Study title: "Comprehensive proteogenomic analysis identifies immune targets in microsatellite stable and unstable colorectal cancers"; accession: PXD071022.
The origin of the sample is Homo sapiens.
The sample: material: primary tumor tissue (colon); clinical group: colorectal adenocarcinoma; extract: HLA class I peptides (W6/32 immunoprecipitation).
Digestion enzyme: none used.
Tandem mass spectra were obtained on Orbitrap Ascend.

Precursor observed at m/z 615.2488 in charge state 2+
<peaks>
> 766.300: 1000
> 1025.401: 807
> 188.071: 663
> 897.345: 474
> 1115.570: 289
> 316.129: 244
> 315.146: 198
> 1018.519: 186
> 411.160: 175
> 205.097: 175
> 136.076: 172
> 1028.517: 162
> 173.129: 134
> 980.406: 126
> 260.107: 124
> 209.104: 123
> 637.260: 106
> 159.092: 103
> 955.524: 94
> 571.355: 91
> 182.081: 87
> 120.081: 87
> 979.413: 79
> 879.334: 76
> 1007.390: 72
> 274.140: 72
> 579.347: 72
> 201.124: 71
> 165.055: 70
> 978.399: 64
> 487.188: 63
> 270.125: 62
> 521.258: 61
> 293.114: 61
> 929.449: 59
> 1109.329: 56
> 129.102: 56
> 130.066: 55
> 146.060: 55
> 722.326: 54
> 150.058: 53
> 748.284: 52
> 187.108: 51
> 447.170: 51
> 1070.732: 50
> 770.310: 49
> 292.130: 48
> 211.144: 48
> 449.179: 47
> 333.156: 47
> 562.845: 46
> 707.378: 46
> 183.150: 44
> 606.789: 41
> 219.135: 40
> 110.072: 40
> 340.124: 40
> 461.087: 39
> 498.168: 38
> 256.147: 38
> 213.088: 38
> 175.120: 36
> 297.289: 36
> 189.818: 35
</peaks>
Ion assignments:
205.10  y1 +W
333.16  y2 +Q
209.10  b2 +AH
411.16  b4 +SD
637.26  b6 +PE
766.30  b7 +E
897.35  b8 +M
449.18  b8^2
1025.40  b9 +Q
315.15  y2-H2O
316.13  y2-NH3
447.17  y3-NH3
748.28  b7-H2O
879.33  b8-H2O
1007.39  b9-H2O
213.09  int DP
260.11  int MQ
340.12  int HSD
487.19  int PEEM
110.07  immonium H
159.09  immonium W
Sequence: AHSDPEEMQW, 0.99
PTMs: none; Calculated mass: 1228.4819 Da; Explained intensity: 52%; Backbone bonds with an ion: 6 of 9; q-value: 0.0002; From protein: Protein arginine N-methyltransferase 7 (PRMT7, Q9NVM4); Species: Homo sapiens; Precursor neutral mass: 1228.483 Da; Residues whose order the peaks leave open: A1-H2, S3-D4, P5-E6